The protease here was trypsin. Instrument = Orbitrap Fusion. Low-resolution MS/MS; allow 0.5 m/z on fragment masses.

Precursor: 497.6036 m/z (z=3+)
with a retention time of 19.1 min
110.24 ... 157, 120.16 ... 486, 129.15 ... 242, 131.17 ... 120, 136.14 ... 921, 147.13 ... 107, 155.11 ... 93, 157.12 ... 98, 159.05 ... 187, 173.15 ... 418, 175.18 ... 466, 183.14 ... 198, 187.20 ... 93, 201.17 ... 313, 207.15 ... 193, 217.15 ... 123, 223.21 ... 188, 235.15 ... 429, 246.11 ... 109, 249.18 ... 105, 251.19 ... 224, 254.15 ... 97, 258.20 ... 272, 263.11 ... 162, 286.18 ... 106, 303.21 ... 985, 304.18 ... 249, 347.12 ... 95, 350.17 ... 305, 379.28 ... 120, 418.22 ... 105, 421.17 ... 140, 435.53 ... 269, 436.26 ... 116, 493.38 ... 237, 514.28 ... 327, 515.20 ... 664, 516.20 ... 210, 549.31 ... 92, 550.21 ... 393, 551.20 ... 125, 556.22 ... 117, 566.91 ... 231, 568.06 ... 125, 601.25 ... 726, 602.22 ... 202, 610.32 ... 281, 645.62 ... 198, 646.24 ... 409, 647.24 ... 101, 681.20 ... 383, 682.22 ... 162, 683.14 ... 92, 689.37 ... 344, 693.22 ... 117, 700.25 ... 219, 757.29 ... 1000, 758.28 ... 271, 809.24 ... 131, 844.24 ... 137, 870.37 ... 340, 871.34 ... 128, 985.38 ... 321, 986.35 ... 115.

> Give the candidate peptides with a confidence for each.
1. LSASFDLGVSPNKR, 99%

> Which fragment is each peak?
175.18 y1, 303.21 y2, 514.28 y4, 601.25 y5, 700.25 y6, 757.29 y7, 379.28 y7 2+, 870.37 y8, 985.38 y9, 493.38 y9 2+, 566.91 y10 2+, 610.32 y11 2+, 646.24 y12 2+, 689.37 y13 2+, 201.17 b2, 157.12 y1-H2O, 286.18 y2-NH3, 183.14 b2-H2O, 173.15 a2, 120.16 imm(F), 602.22 y5 iso1, 758.28 y7 iso1, 871.34 y8 iso1, 986.35 y9 iso1

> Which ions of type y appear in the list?
y1, y2, y4, y5, y6, y7, y8, y9, y10, y11, y12 and y13.

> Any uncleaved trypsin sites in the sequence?
After K13; 1 in total.

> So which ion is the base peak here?
For m/z 757.29, the assignment is y7: the last 7 residues (GVSPNKR), charge 1+.